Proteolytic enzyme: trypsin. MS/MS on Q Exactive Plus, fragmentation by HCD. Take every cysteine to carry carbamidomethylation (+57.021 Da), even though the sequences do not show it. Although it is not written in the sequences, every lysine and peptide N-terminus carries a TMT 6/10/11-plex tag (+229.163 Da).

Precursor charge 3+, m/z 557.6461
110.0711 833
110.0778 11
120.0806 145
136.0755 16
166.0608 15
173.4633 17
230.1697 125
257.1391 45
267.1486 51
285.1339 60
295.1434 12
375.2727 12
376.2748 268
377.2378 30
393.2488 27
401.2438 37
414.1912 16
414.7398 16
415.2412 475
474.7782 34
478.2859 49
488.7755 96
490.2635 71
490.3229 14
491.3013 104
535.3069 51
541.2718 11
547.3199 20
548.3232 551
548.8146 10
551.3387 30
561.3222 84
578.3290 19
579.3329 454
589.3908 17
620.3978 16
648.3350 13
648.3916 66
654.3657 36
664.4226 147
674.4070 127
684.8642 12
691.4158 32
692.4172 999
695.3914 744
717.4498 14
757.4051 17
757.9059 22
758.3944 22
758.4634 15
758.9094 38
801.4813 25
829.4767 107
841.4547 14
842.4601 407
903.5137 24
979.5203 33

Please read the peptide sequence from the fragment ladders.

In neutral form, the 3+ precursor at m/z 557.6461 has a mass of 1669.916 Da.

The y series is read from the C-terminus and starts from water plus a proton (19.018):
y1 376.2748: +357.2570 = K(+229.16)
y2 491.3013: +115.0265 = D
y3 548.3232: +57.0219 = G
y4 695.3914: +147.0682 = F
y5 842.4601: +147.0687 = F
y6 979.5203: +137.0602 = H
Interval from the last y ion to the full peptide (MH+): 691.40 = a stretch that the mass alone does not identify

Here is the b series, read from the N-terminus and starting from a proton (1.007):
b1 377.2378: +376.2305 = F with the terminal +229.16
b2 478.2859: +101.0481 = T
b3 579.3329: +101.0470 = T
b4 692.4172: +113.0843 = L/I
b5 829.4767: +137.0595 = H

FTTIHFFGDK is the matched peptide, and its calculated mass is 1669.923 Da. The steps do not tell L from I, so the letters chosen there are not shown by the ladders.

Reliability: almost certain
Peak labels: immonium H at 110.07; immonium F at 120.08; intact tag at 230.17; int HF-CO at 257.14; int FF-CO at 267.15; int HF at 285.13; int FF at 295.14; y1 at 376.27; b1 at 377.24; b5++ at 415.24; b2 at 478.29; b6++ at 488.78; y6++ at 490.26; y2 at 491.30; y3 at 548.32; a3 at 551.34; b3-H2O at 561.32; b3 at 579.33; b9++ at 648.34; a4 at 664.42; b4-H2O at 674.41; b4 at 692.42; y4 at 695.39; a5 at 801.48; b5 at 829.48; y5 at 842.46; y6 at 979.52
Probable second peptide in the scan: IFVQEGIYDK (3+), giving b2 at 490.32; b3 at 589.39; y3 at 654.37; b4 at 717.45; b6 at 903.51